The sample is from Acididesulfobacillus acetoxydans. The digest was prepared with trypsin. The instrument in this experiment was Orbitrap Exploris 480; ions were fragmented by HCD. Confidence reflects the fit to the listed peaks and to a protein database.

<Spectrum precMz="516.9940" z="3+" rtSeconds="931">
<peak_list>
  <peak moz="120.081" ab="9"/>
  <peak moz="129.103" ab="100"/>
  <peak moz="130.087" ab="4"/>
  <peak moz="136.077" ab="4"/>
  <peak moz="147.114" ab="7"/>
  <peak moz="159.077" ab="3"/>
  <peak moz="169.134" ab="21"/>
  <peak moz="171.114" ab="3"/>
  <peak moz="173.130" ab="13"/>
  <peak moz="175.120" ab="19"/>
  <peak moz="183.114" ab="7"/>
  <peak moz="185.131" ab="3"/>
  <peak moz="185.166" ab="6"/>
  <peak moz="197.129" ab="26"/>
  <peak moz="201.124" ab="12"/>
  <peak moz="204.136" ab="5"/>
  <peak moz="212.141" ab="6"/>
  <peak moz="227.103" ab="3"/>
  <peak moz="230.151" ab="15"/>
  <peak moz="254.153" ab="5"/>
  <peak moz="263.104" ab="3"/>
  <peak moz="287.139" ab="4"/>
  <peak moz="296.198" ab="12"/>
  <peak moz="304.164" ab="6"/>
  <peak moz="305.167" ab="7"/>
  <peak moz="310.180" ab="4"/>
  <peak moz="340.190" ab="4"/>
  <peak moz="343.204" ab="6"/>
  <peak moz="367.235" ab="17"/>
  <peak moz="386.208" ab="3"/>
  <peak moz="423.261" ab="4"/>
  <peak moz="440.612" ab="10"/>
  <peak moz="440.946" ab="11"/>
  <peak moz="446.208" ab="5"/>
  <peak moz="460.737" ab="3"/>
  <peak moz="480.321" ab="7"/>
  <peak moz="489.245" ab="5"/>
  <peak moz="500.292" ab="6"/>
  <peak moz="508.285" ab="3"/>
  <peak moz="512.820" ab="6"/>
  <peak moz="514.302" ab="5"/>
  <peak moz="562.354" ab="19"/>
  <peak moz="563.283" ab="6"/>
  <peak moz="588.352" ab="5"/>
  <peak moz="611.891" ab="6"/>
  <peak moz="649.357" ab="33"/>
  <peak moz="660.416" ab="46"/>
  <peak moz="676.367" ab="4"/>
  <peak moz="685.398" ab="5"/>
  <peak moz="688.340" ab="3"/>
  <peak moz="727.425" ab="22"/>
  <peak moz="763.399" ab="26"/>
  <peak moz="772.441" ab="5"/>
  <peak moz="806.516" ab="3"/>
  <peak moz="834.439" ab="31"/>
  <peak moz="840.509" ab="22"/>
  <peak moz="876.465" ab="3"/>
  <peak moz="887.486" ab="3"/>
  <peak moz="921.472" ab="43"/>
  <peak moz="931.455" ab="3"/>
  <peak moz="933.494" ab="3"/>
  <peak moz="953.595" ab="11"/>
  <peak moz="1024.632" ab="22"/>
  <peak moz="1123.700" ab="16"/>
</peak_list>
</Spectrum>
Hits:
1) TKPVVAILGRPNVGK, 0.99
Elemental formula: C70H125N21O18 | Monoisotopic mass: 1547.9511 Da | Precursor mass error: +5.8 ppm | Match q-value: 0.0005 | Source protein: GTPase Der (der, A0A8S0W3V3) | Position in protein: 4-18
Annotated peaks:
129.10,y1-H2O+
130.09,y1-NH3+
147.11,y1+
204.14,y2+
212.14,b2-H2O+
230.15,b2+
296.20,int. PVV
310.18,b3-NH3+
367.24,int. PVVA
440.61,y13+++
440.95,y13+++ M+1
480.32,int. PVVAI
512.82,y10++
514.30,y5+
562.35,y11++
611.89,y12++
660.42,y13++
727.43,y7+
840.51,y8+
953.60,y9+
1024.63,y10+
1123.70,y11+